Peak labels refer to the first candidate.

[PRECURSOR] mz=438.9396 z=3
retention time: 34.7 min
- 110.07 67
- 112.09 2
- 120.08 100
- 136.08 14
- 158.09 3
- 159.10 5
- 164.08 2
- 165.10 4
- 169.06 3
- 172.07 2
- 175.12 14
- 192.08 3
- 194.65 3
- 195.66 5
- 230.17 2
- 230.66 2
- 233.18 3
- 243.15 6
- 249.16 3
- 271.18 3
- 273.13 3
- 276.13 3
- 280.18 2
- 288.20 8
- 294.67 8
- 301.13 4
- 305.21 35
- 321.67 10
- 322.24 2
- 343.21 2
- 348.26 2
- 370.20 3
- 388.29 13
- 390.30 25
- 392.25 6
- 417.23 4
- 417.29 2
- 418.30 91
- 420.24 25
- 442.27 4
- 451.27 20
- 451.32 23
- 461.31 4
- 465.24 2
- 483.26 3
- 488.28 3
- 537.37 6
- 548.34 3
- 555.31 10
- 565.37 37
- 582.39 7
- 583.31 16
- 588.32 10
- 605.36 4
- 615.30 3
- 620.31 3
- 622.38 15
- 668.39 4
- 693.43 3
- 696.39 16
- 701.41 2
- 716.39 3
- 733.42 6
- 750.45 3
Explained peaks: y1 +K[+304.2071] 451.32; b1 +[+304.2071]-L 418.30; b2 +F 565.37; b3 +G 622.38; b4 +A 693.43; b5 +G 750.45; y3-NH3 548.34; y4-NH3 605.36; y6-NH3 733.42; a1 390.30; a2 537.37; internal-GGG 172.07; internal-FGA 276.13; F immonium 120.08; whole tag 305.21
Proposed peptide: [+304.2071]-LFGAGGGK[+304.2071]
Confidence: 99%
PTMs: a TMTpro tag on the N-terminus and a TMTpro tag on K8 | Elemental formula: C48[13C]14H101N11[15N]4O15 | Calculated monoisotopic mass: 1313.7953 Da | Matched intensity: 50% | Protein match: Charged multivesicular body protein 4b (CHMP4B, Q9H444) | Protein positions: 7-14 | Organism: Homo sapiens | Stretches of unproven order: none

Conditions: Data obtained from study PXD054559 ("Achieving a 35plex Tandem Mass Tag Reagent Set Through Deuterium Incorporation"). Species of origin: Homo sapiens. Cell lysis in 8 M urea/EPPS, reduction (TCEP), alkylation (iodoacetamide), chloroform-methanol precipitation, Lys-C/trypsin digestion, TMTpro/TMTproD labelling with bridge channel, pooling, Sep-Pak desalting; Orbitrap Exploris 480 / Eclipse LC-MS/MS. Sample details: material: cells. Proteins were digested with trypsin. Fragmentation technique: HCD.